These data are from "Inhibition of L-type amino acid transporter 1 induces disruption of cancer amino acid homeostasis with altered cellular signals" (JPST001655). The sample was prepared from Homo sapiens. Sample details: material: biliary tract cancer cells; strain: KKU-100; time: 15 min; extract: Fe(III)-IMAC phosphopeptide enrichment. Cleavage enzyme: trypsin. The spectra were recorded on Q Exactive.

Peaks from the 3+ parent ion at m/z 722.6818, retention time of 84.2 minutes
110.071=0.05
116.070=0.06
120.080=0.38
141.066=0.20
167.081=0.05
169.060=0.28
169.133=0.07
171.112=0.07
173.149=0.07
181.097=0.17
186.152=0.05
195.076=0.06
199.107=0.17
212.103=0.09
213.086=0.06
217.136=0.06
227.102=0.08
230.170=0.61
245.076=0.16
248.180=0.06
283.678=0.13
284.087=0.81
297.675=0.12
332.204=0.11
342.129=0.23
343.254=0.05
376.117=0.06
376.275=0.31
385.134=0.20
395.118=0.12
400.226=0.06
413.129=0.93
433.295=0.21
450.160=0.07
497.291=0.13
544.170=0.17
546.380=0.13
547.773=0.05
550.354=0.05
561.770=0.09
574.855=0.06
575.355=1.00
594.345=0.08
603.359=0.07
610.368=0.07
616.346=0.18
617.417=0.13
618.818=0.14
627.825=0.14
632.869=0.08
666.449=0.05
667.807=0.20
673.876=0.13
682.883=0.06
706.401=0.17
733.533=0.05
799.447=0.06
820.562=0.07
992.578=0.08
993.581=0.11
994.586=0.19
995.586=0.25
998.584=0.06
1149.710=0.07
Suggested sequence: (ac)-S(ph)GDEMIFDPTMSK(tmt)K(tmt)
Posterior probability: 0.99
Alternative assignments: nothing close
Molecular formula: C85[13C]8H151N18[15N]2O32PS2
Precursor error: +2.0 ppm
Explained intensity: 54%
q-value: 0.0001
Protein match: Eukaryotic translation initiation factor 2 subunit 2 (EIF2S2, P20042)
Species: Homo sapiens
Residues the ladder does not order: S1-I6, P9-M11
Ion assignments:
120.080: imm(F)
169.060: b2-H3PO4
171.112: int PT-CO
181.097: int PT-H2O
199.107: int PT
213.086: int DP
230.170: intact tag
245.076: int DE
284.087: b3-H3PO4
376.117: int DEM
376.275: y1
413.129: b4-H3PO4
544.170: b5-H3PO4
575.355: y6 2+
632.869: y7 2+
706.401: y8 2+
733.533: y2
820.562: y3
1149.710: y6